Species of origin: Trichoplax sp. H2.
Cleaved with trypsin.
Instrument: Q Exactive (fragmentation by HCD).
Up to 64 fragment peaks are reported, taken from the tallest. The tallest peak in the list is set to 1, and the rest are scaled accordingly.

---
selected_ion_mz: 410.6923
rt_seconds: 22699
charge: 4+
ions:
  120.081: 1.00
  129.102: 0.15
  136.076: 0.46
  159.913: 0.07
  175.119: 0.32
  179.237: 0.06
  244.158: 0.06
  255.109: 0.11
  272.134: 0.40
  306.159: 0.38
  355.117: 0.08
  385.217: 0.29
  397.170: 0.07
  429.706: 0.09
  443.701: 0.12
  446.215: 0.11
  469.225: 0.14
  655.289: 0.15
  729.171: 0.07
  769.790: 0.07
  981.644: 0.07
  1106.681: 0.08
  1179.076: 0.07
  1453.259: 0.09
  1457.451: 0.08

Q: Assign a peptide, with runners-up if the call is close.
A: DRIFGC[Carbamidomethyl]HVADYMR
Chance of being right: 99%
Lower-ranked matches: none found

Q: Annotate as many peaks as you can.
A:
| m/z | ion |
|---|---|
| 120.081 | imm F |
| 136.076 | imm Y |
| 175.119 | y1 |
| 255.109 | b2-NH3 |
| 272.134 | b2 |
| 306.159 | y2 |
| 355.117 | GC[Carbamidomethyl]H internal |
| 385.217 | b3 |
| 443.701 | b7(2+) |
| 446.215 | y7(2+) |
| 469.225 | y3 |
| 655.289 | y5 |

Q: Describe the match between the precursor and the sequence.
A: The calculated m/z is 410.6922, so the error is +0.4 ppm.

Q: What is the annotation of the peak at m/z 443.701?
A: m/z 443.701 is assigned as b7(2+), that is, the first 7 residues (DRIFGCH), charge 2+.

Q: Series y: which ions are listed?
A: y1, y2, y3, y5 and y7.